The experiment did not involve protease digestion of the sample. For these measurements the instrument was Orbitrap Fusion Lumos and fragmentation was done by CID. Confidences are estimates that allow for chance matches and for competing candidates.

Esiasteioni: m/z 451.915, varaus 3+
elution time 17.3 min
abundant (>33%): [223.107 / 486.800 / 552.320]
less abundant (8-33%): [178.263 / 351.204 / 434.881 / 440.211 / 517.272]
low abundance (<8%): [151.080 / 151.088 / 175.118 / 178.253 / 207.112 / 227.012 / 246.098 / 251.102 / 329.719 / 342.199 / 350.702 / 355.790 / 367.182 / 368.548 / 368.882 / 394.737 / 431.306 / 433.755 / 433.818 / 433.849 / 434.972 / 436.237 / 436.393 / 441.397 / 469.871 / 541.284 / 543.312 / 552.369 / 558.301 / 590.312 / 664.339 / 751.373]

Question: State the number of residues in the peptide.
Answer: A total of 11 residues.

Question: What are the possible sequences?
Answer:
1. SYMGKENLKKR (0.99)

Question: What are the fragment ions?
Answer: 175.12 y1, 223.11 a2, 251.10 b2, 329.72 y5++, 368.55 y9+++, 431.31 y3, 486.80 y8++, 543.31 y9-H2O++, 552.32 y9++, 590.31 b10++